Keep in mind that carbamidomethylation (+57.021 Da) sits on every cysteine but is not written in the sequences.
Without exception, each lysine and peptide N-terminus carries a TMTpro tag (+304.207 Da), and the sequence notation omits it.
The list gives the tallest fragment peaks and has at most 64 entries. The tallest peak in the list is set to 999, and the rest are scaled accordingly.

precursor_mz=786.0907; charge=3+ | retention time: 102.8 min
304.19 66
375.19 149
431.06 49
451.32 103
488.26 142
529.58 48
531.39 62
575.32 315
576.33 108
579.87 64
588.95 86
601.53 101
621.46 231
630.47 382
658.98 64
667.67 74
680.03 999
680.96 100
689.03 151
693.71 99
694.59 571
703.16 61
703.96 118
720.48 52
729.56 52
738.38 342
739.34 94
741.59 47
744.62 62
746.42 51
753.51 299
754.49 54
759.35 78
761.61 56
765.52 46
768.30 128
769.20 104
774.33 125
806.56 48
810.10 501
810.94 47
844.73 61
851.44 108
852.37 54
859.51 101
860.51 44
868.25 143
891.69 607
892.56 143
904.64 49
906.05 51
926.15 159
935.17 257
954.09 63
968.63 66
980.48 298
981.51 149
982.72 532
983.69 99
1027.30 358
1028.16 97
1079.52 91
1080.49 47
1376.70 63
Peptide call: NVDLISETTVELYSLAER
Confidence: fairly confident
Elemental formula: C97[13C]7H171N23[15N]2O36 | Mass error: +0.4 ppm | Intensity explained: 67% | Backbone bonds with an ion: 11 of 17 | Taxon: Homo sapiens | Precursor neutral mass: 2355.250 Da | Residues whose order the peaks leave open: N1-L4, S6-T8, E17-R18
Explained peaks:
304.19 66 y(2)
375.19 149 y(3)
431.06 49 ?
451.32 103 ?
488.26 142 y(4)
529.58 48 ?
531.39 62 y(9)-H2O++
575.32 315 y(5)
576.33 108 y(5) isotope
579.87 64 ?
588.95 86 b(8)++
601.53 101 ?
621.46 231 ?
630.47 382 b(9)-H2O++
658.98 64 ?
667.67 74 ?
680.03 999 b(10)-H2O++
680.96 100 ?
689.03 151 b(10)++
693.71 99 ?
694.59 571 ?
703.16 61 ?
703.96 118 ?
720.48 52 ?
729.56 52 ?
738.38 342 y(6)
739.34 94 y(6) isotope
741.59 47 ?
744.62 62 b(11)-H2O++
746.42 51 b(4)
753.51 299 b(11)++
754.49 54 ?
759.35 78 ?
761.61 56 ?
765.52 46 ?
768.30 128 ?
769.20 104 ?
774.33 125 ?
806.56 48 ?
810.10 501 b(12)++
810.94 47 ?
844.73 61 ?
851.44 108 y(7)
852.37 54 y(7) isotope
859.51 101 b(5)
860.51 44 b(5) isotope
868.25 143 ?
891.69 607 b(13)++
892.56 143 ?
904.64 49 ?
906.05 51 ?
926.15 159 b(14)-H2O++
935.17 257 b(14)++
954.09 63 ?
968.63 66 ?
980.48 298 y(8)
981.51 149 y(8) isotope
982.72 532 b(15)-H2O++
983.69 99 ?
1027.30 358 b(16)++
1028.16 97 ?
1079.52 91 y(9)
1080.49 47 y(9) isotope
1376.70 63 b(10)

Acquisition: In terms of species, the sample is from Homo sapiens. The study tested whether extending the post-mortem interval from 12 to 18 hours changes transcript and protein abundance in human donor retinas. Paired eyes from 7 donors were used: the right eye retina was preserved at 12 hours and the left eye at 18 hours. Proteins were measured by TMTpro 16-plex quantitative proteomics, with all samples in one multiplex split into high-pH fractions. Recorded for this sample: material: retina (macular punch inferior to fovea); mixed in multiplex: post-mortem interval 12 h and 18 h, 7 donors; fraction: high pH fraction 24% acetonitrile. The protein sample was treated with trypsin for digestion. Which instrument and fragmentation? Orbitrap Eclipse and CID. Fragment tolerance: 0.5 m/z.